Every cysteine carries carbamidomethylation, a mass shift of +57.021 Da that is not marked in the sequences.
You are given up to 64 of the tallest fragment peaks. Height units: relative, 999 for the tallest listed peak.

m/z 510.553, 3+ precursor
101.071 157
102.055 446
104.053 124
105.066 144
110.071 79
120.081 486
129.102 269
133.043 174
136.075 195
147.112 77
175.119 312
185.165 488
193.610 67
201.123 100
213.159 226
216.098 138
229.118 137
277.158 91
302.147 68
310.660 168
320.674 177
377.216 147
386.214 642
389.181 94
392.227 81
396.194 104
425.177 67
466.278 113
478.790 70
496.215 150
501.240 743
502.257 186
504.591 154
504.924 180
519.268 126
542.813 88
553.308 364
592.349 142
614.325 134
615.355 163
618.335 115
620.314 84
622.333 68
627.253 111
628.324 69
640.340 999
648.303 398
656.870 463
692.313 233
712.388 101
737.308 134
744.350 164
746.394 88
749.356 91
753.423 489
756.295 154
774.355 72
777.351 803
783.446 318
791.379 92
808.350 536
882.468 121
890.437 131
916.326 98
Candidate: TDHAAMECIDPNR - 99%
PTMs: only the fixed ones
Chemical formula: C60H96N20O23S2
Calculated mass: 1528.6399 Da
Explained intensity: 24%
Backbone bonds with an ion: 8 of 12
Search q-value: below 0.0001
Protein: Urocanate hydratase (hutU, A0A414L0K9)
Residues: 457-469
Order not fixed by the main ion series: T1-A4, P11-N12
Peaks accounted for: {"imm E": 102.055, "imm M": 104.053, "imm H": 110.071, "imm C(cam)": 133.043, "y1": 175.119, "y3(2+)": 193.610, "y3": 386.214, "b4": 425.177, "b5": 496.215, "y4": 501.240, "y5": 614.325, "b6": 627.253, "b7": 756.295, "y6": 774.355, "b8": 916.326}
Probable co-eluting peptide: SREQFELSSYKR, charge 3, m/z 510.59; its peaks: y3 466.278, y4 553.308, y5 640.340, y6 753.423, b6 777.351, y7 882.468, b7 890.437

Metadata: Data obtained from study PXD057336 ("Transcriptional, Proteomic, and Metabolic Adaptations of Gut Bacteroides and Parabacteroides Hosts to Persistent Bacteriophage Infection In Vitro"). Enzymatic digestion was performed using trypsin. The measurements used Orbitrap Exploris 480 as the mass spectrometer and HCD for fragmentation.